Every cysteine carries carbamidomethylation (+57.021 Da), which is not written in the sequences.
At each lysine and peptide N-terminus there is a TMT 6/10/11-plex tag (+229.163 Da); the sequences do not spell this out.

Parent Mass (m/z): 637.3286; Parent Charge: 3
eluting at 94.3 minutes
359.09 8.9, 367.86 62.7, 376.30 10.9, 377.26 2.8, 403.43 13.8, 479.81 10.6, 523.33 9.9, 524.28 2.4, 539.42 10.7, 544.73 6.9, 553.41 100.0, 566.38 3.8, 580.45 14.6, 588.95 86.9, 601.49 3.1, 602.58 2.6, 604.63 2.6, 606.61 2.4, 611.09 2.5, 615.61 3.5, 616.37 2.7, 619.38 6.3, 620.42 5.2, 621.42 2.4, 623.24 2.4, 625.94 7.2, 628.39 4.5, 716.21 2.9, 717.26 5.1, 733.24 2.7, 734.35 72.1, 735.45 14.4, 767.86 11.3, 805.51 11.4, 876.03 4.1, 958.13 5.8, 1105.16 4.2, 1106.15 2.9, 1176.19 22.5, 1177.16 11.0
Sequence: YYCQNFAPNFK (prob. 0.99)
Modified residues: only the fixed ones; Error: +2.2 ppm; Share of listed intensity explained: 78%; Protein match: Nucleus accumbens-associated protein 1 (NACC1, Q96RE7); Position in protein: 442-452; Residues the ladder does not order: Y1-C3, Q4-N5, P8-N9
Annotation:
359.09 8.9 "y(1)-NH3 or b(3)^2", 367.86 62.7 "y(4)^2", 376.30 10.9 "y(1)", 377.26 2.8 "y(1)+i", 403.43 13.8 "y(5)^2", 479.81 10.6 "b(5)^2", 523.33 9.9 "y(2)", 524.28 2.4 "y(2)+i", 539.42 10.7 "unknown", 544.73 6.9 "unknown", 553.41 100.0 "b(6)^2", 566.38 3.8 "unknown", 580.45 14.6 "unknown", 588.95 86.9 "b(7)^2", 601.49 3.1 "unknown", 602.58 2.6 "unknown", 604.63 2.6 "unknown", 606.61 2.4 "unknown", 611.09 2.5 "unknown", 615.61 3.5 "unknown", 616.37 2.7 "unknown", 619.38 6.3 "y(3)-H2O", 620.42 5.2 "unknown", 621.42 2.4 "unknown", 623.24 2.4 "unknown", 625.94 7.2 "unknown", 628.39 4.5 "b(8)-H2O^2", 716.21 2.9 "b(3)", 717.26 5.1 "y(4)-NH3", 733.24 2.7 "unknown", 734.35 72.1 "y(4)", 735.45 14.4 "y(4)+i", 767.86 11.3 "b(10)^2", 805.51 11.4 "y(5)", 876.03 4.1 "unknown", 958.13 5.8 "unknown", 1105.16 4.2 "unknown", 1106.15 2.9 "unknown", 1176.19 22.5 "unknown", 1177.16 11.0 "unknown"

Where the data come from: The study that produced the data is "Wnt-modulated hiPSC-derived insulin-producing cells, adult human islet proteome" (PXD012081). Organism(s): Homo sapiens. Experimental condition: run type: fraction series; material: hiPSC-derived pancreatic endocrine cells and adult pancreatic islets (mixed in TMT pool); extract: basic pH reversed-phase peptide fraction. enzyme=trypsin. Instrument: Orbitrap Fusion, CID. Expect fragment mass errors of up to 0.5 m/z.